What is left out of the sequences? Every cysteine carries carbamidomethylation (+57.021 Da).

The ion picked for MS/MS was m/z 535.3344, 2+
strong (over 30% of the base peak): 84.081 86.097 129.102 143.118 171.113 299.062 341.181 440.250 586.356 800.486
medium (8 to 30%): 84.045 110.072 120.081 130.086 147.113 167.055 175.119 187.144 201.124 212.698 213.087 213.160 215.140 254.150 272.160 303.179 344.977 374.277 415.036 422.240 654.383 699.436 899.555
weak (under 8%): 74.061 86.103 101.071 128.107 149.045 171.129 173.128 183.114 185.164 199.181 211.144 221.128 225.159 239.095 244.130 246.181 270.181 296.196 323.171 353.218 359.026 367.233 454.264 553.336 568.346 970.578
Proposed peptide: VAVTLPDKVK (99%)
Formula: C49H88N12O14; Monoisotopic mass: 1068.6543 Da; Precursor mass error: -0.0 ppm; Residues the ladder does not order: V1-A2, P6-D7
Marked peaks: 74.061 [Imm-T], 84.081 [Imm-K-NH3], 86.097 [Imm-L/I], 129.102 [y_1-H2O], 130.086 [y_1-NH3], 143.118 [a_2], 147.113 [y_1], 171.113 [b_2], 173.128 [internal VT-CO], 183.114 [internal VT-H2O], 187.144 [internal TL-CO], 201.124 [internal VT], 211.144 [internal LP], 213.087 [internal PD], 215.140 [internal TL], 244.130 [internal DK], 246.181 [y_2], 254.150 [internal AVT-H2O], 270.181 [b_3], 272.160 [internal AVT], 341.181 [internal PDK], 353.218 [b_4-H2O], 374.277 [y_3], 440.250 [internal PDKV], 454.264 [internal LPDK], 568.346 [y_5-H2O], 586.356 [y_5], 699.436 [y_6], 800.486 [y_7], 899.555 [y_8]

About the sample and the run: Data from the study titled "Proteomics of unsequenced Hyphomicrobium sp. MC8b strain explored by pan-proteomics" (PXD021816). Organism: Hyphomicrobium sp. MC8b. Conditions of this sample: strain: MC8b; material: cells; medium: mineral minimal medium; time: exponential phase; genome: PRJEB40967. The sample was digested using trypsin. Tandem mass spectra were obtained on Q Exactive HF.